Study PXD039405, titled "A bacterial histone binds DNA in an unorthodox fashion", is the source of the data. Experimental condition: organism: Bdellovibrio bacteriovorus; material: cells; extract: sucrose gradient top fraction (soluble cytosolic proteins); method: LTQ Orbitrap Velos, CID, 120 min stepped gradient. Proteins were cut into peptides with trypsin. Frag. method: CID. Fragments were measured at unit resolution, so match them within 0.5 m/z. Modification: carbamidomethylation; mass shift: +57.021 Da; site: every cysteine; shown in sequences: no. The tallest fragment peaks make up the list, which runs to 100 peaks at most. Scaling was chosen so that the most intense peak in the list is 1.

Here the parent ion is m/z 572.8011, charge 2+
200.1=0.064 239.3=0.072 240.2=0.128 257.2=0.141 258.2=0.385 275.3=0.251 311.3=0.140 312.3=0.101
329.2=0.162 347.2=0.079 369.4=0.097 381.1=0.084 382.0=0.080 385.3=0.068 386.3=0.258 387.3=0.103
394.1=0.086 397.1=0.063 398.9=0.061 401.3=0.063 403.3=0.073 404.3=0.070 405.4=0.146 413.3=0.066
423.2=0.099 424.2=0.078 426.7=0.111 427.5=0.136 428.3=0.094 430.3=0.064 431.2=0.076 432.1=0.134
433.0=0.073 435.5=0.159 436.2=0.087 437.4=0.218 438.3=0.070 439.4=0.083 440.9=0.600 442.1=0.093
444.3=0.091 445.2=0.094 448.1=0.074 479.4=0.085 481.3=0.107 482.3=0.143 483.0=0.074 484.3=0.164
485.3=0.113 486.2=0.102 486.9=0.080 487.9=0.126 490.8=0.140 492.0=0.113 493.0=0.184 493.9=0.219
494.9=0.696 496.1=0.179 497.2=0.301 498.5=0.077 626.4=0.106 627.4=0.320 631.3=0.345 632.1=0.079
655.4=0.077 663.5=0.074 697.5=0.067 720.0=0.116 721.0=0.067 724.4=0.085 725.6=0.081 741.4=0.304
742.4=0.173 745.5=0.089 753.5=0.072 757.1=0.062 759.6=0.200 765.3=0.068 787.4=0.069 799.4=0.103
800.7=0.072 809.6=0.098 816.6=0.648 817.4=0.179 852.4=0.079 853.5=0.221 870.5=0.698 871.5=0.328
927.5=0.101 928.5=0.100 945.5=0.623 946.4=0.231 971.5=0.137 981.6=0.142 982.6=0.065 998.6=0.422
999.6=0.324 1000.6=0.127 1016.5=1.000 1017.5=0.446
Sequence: KAEGQLNEQK
Confidence: 99%
Calculated monoisotopic mass: 1143.5884 Da | Precursor mass error: -0.7 ppm | Share of listed intensity explained: 47% | Protein: TIGR03545 family protein (Bd2946, Q6MJ40) | Position in protein: 603-612 | Taxon: Bdellovibrio bacteriovorus | Residues the ladder does not order: none
Marked peaks: b2+ = 200.1 | y2-H2O+ = 257.2 | y2+ = 275.3 | b3-H2O+ = 311.3 | b3+ = 329.2 | b4+ = 386.3 | b6+ = 627.4 | y5+ = 631.3 | y5+ 13C = 632.1 | b7-NH3+ = 724.4 | b7+ = 741.4 | b7+ 13C = 742.4 | y6+ = 759.6 | y7+ = 816.6 | y7+ 13C = 817.4 | b8-H2O+ = 852.4 | b8-NH3+ = 853.5 | b8+ = 870.5 | b8+ 13C = 871.5 | y8-H2O+ = 927.5 | y8+ = 945.5 | y8+ 13C = 946.4 | b9+ = 998.6 | b9+ 13C = 999.6 | y9+ = 1016.5 | y9+ 13C = 1017.5